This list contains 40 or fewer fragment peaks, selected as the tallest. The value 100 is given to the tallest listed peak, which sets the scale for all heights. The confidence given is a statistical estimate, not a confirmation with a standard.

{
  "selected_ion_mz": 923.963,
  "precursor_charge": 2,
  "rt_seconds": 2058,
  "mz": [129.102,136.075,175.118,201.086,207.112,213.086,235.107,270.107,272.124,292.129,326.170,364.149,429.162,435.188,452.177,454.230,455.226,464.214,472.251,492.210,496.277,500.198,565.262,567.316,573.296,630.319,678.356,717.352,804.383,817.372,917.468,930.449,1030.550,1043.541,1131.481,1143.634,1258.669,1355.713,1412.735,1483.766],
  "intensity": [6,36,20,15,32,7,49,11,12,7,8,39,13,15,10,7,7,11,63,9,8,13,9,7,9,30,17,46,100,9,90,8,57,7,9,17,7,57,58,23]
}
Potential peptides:
1) YAEAGPDLLLSSGTPAER (confident)
Monoisotopic mass: 1845.9109 Da
Share of listed intensity explained: 91%
Cleavages seen: 14 of 17
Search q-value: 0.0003
From protein: glutathione transferase (GSMUA_06240.1, A0A804L9D7)
Precursor neutral mass: 1845.911 Da
Peaks accounted for: 175.118 y(1)+, 472.251 y(4)+, 573.296 y(5)+, 630.319 y(6)+, 717.352 y(7)+, 804.383 y(8)+, 917.468 y(9)+, 1030.550 y(10)+, 1143.634 y(11)+, 1258.669 y(12)+, 1355.713 y(13)+, 678.356 y(13)++, 1412.735 y(14)+, 1483.766 y(15)+, 235.107 b(2)+, 364.149 b(3)+, 435.188 b(4)+, 492.210 b(5)+, 817.372 b(8)+, 930.449 b(9)+, 1043.541 b(10)+, 455.226 y(4)-NH3+, 207.112 a(2)+, 464.214 a(5)+, 201.086 int AE, 213.086 int PD, 270.107 int GPD, 272.124 int AEA, 326.170 int PDL, 136.075 immonium Y

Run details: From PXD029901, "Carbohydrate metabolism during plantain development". organism=Musa AAB Group. Fruit pulp proteomes of two plantain banana cultivars were followed from bunch emergence to maturity to study starch and sugar synthesis and breakdown. Five plants per cultivar were sampled repeatedly, one fruit per plant, at successive weeks after bunch emergence (6 to 12 weeks analysed by proteomics), combined with metabolite quantification and flux modelling. Experimental condition: material: fruit pulp; extract: phenol extraction, ammonium acetate precipitation, tryptic digest. Digestion of the proteins employed trypsin. Note that the instrument was Q Exactive.